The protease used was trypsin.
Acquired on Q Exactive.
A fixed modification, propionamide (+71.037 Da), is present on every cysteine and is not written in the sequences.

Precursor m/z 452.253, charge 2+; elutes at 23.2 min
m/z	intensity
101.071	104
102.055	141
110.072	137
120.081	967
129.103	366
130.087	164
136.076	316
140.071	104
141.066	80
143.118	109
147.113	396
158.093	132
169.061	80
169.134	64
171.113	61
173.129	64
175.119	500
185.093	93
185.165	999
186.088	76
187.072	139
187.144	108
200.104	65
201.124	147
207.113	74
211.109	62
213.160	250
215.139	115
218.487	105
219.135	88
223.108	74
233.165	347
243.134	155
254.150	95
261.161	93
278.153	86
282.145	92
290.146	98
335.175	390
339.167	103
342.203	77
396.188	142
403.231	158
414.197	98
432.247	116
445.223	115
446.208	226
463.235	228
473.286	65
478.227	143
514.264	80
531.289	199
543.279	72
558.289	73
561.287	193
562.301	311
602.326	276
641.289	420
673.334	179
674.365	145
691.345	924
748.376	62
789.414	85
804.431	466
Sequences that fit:
1. VLEVQGMK (possible)
2. VIEVQGMK (possible)
Peak assignments (best match): imm Q = 101.07; imm E = 102.06; y1-H2O = 129.10; y1-NH3 = 130.09; y1 = 147.11; a2 = 185.17; b2 = 213.16; y2 = 278.15; y3 = 335.18; b3 = 342.20; int EVQG = 414.20; y4-H2O = 445.22; y4-NH3 = 446.21; y4 = 463.24; y5 = 562.30; y6-H2O = 673.33; y6 = 691.35; y7 = 804.43